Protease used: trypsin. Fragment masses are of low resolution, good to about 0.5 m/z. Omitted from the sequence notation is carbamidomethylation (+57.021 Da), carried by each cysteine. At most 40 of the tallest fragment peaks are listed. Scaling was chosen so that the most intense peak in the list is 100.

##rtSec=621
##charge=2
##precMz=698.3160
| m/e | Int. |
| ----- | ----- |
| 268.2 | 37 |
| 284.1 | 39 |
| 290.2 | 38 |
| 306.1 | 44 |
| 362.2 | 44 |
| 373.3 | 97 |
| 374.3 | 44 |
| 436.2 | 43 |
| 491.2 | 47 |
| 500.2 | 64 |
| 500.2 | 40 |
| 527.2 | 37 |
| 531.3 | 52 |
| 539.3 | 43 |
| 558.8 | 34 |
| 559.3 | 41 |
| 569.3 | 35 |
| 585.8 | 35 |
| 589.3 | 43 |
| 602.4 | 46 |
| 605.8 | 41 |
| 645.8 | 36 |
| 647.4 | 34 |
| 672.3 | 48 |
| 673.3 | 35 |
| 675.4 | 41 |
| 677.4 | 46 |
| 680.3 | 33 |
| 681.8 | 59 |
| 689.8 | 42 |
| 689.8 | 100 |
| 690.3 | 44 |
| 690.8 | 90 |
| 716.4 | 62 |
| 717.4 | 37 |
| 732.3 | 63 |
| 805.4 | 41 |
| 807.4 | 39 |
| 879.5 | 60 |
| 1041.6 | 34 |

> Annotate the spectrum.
{"373.3": "y3", "531.3": "y5", "602.4": "y6", "716.4": "y7", "879.5": "y8", "680.3": "b5", "284.1": "b2-NH3", "500.2": "b4-NH3", "717.4": "y7 13C"}

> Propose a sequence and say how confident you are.
WNDTYNAGTPTR
Chance of being right: 99%
Alternatives: none close